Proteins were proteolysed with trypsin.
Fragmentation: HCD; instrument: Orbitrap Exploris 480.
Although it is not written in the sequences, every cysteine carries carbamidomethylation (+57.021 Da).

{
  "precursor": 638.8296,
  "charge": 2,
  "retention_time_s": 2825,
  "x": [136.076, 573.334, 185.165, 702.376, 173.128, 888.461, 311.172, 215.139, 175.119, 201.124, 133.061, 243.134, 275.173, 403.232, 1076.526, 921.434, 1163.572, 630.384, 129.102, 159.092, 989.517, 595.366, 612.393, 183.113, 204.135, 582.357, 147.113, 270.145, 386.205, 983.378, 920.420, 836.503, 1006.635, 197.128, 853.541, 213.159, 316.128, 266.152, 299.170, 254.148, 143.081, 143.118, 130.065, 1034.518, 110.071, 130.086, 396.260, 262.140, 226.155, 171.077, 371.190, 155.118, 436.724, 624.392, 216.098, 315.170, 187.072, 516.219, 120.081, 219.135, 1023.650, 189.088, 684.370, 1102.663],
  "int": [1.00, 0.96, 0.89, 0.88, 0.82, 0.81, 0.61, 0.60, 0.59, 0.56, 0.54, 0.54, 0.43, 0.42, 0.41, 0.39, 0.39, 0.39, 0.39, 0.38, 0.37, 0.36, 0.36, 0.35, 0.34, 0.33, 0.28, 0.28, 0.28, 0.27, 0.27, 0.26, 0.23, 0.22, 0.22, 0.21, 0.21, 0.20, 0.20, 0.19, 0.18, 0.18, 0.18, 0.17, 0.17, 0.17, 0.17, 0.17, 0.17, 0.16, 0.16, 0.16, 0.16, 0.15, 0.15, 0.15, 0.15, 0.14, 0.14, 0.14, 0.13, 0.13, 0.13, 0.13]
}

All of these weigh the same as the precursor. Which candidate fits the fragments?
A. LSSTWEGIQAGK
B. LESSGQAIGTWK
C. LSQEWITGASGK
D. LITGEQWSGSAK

Option A. The matched b and y ions number 11 for A, 4 for B, 5 for C and 2 for D.

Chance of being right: 0.99
Fragment matches: y1-H2O (129.10), y1-NH3 (130.09), y1 (147.11), imm W (159.09), a2 (173.13), b2-H2O (183.11), b2 (201.12), y2 (204.14), b3-H2O (270.15), y3 (275.17), internal GIQ (299.17), b4-H2O (371.19), y4-NH3 (386.21), y4 (403.23), y6 (573.33), y7-H2O (684.37), y7 (702.38), y8 (888.46), y9 (989.52), y10 (1076.53), y11 (1163.57)